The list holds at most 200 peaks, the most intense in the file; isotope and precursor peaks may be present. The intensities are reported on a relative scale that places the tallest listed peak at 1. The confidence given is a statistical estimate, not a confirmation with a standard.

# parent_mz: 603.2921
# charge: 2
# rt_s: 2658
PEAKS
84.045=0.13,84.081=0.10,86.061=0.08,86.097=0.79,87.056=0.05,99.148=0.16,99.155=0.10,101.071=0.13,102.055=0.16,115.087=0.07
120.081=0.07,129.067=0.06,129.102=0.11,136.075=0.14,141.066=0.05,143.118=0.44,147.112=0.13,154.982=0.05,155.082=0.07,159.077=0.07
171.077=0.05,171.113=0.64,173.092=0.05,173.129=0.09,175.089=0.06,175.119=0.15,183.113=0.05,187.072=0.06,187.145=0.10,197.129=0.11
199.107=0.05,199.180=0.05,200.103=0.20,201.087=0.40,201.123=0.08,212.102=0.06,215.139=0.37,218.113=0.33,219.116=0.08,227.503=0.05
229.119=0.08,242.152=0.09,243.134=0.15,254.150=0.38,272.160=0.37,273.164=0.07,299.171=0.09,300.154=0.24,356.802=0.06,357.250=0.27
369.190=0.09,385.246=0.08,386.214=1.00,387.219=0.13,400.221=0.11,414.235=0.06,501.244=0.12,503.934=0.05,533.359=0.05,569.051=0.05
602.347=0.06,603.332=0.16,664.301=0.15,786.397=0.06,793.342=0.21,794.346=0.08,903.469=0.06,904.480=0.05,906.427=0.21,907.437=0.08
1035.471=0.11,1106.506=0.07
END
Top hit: VAEIEYDPNR
Reliability: 99%
Close rivals: none
Modifications: none
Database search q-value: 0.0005
Order not shown by the fragments: P8-N9
Annotated peaks: 175.119 y1+ | 386.214 y3+ | 501.244 y4+ | 664.301 y5+ | 793.342 y6+ | 906.427 y7+ | 1035.471 y8+ | 1106.506 y9+ | 171.113 b2+ | 300.154 b3+ | 369.190 y3-NH3+ | 143.118 a2+ | 272.160 a3+ | 173.092 int(AE-CO) | 201.087 int(AE) | 212.102 int(PN) | 215.139 int(EI-CO) | 243.134 int(EI) | 84.045 Imm-E-H2O | 86.097 Imm-L/I | 87.056 Imm-N | 102.055 Imm-E | 136.075 Imm-Y | 273.164 a3+ 13C | 387.219 y3+ 13C | 794.346 y6+ 13C | 907.437 y7+ 13C

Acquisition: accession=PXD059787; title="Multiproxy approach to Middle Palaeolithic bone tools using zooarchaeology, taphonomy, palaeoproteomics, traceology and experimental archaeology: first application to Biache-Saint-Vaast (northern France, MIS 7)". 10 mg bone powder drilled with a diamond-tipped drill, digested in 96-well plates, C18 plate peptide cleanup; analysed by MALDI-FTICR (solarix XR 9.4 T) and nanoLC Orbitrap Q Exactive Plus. For digestion, trypsin was used. Precursor fragmentation: HCD.